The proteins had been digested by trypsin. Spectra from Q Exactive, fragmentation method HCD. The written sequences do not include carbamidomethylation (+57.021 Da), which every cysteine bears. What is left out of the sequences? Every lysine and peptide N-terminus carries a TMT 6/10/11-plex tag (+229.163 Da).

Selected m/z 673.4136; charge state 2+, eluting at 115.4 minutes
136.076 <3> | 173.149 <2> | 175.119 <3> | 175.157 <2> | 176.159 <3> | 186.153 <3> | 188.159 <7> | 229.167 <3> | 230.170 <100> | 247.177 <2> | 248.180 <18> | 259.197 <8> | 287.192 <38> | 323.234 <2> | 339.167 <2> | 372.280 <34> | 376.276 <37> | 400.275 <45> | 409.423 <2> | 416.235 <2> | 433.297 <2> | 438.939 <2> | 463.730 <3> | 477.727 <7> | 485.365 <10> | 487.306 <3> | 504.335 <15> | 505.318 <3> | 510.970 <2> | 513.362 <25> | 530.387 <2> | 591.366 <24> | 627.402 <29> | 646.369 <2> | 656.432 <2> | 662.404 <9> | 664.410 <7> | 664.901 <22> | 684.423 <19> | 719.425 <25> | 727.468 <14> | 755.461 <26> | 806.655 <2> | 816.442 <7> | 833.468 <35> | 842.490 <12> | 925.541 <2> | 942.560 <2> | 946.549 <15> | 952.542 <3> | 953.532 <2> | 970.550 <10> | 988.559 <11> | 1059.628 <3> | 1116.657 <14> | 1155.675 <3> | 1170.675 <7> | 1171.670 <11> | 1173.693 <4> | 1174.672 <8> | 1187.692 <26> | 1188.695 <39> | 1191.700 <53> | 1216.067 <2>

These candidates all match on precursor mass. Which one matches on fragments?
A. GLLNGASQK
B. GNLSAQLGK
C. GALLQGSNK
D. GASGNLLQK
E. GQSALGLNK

A = GLLNGASQK. Per candidate, the matched b and y ions number 16 for A, 5 for B, 4 for C, 6 for D and 4 for E.

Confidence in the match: high, 99%
What each peak is: 376.276 [y1], 504.335 [y2], 591.366 [y3], 662.404 [y4], 719.425 [y5], 833.468 [y6], 946.549 [y7], 1059.628 [y8], 287.192 [b1], 400.275 [b2], 513.362 [b3], 627.402 [b4], 684.423 [b5], 755.461 [b6], 842.490 [b7], 970.550 [b8], 487.306 [y2-NH3], 816.442 [y6-NH3], 952.542 [b8-H2O], 953.532 [b8-NH3], 259.197 [a1], 372.280 [a2], 485.365 [a3], 656.432 [a5], 727.468 [a6], 942.560 [a8], 664.410 [precursor-H2O²⁺], 664.901 [precursor-NH3²⁺], 230.170 [tag ion]